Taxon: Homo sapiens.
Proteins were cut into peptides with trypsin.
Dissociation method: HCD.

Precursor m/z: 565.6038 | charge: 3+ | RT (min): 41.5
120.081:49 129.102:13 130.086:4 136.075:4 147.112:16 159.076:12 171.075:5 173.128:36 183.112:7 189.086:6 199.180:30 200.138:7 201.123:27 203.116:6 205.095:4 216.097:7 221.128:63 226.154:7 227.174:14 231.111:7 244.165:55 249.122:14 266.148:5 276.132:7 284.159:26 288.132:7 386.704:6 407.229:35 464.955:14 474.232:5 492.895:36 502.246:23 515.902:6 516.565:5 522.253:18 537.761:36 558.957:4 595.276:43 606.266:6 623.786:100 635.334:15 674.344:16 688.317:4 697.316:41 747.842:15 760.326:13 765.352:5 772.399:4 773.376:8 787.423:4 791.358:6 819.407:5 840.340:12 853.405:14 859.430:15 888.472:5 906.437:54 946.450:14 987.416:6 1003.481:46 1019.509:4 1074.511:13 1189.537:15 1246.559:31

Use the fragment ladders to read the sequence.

The precursor m/z of 565.6038 at charge 3+ translates to a neutral mass of 1693.790 Da.

For the y series, read from the C-terminus and start from water plus a proton (19.018):
y1 147.112: +128.094 = K
y2 244.165: +97.053 = P
y3 407.229: +163.064 = Y
y4 522.253: +115.024 = D
y5 635.334: +113.081 = L/I
y6 772.399: +137.065 = H
y7 859.430: +87.031 = S
y8 946.450: +87.020 = S
y9 1003.481: +57.031 = G
y10 1074.511: +71.030 = A
y11 1189.537: +115.026 = perhaps D
y12 1246.559: +57.022 = G
From: last y ion; to: whole peptide (MH+); difference: 448.24 = unidentified residues

So far the sequence reads [gap 448.24]G[gap 115.026]AGSSHLDYPK, with masses in place of the unread parts. Read L as L or I.

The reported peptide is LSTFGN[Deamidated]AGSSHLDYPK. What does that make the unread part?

LSTF accounts for the 448.24 gap (calc. 448.232).
N[Deamidated] accounts for the 115.026 gap (calc. 115.027).
Peptide mass: 1693.795 Da (calculated).

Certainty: confident
Marked peaks: 120.081 (imm F); 129.102 (y1-H2O); 130.086 (y1-NH3); 136.075 (imm Y); 147.112 (y1); 171.075 (ST-H2O internal); 173.128 (a2); 183.112 (b2-H2O); 189.086 (ST internal); 201.123 (b2); 205.095 (FG internal); 216.097 (AGS internal); 221.128 (TF-CO internal); 226.154 (y2-H2O); 231.111 (TF-H2O internal); 244.165 (y2); 249.122 (TF internal); 284.159 (b3-H2O); 386.704 (y6 2+); 407.229 (y3); 502.246 (y9 2+); 522.253 (y4); 537.761 (y10 2+); 595.276 (y11 2+); 623.786 (y12 2+); 635.334 (y5); 688.317 (y13-H2O 2+); 697.316 (y13 2+); 747.842 (y14 2+); 772.399 (y6); 791.358 (y15 2+); 859.430 (y7); 946.450 (y8); 1003.481 (y9); 1074.511 (y10); 1189.537 (y11); 1246.559 (y12)